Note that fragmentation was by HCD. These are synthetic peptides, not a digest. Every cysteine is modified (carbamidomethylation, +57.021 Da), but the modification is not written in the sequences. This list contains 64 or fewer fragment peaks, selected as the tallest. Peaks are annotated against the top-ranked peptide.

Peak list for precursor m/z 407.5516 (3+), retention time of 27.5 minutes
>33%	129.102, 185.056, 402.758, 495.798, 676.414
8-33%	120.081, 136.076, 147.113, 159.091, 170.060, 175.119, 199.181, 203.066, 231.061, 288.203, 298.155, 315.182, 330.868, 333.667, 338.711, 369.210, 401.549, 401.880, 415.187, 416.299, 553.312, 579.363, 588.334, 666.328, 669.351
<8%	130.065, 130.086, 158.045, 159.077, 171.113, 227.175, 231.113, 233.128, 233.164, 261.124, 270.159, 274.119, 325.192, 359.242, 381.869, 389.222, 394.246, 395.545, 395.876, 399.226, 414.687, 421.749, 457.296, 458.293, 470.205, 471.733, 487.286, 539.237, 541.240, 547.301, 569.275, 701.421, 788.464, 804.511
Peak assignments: 175.119 y1, 288.203 y2, 416.299 y3, 579.363 y4, 676.414 y5, 338.711 y5(2+), 804.511 y6, 402.758 y6(2+), 495.798 y7(2+), 330.868 y7(3+), 553.312 y8(2+), 369.210 y8(3+), 231.061 b2, 394.246 y6-NH3(2+), 487.286 y7-NH3(2+), 203.066 a2, 401.549 parent-H2O(3+), 401.880 parent-NH3(3+), 233.128 internal PY-CO, 261.124 internal PY, 315.182 internal WK, 136.076 Imm-Y, 159.091 Imm-W
Putative peptide: DDWKPYKLR [0.99]
Elemental formula: C57H85N15O15
Calculated mass: 1219.6350 Da
Intensity explained: 54%
Cleavages seen: 8 of 8
Observed mass: 1219.633 Da
Residues the ladder does not order: none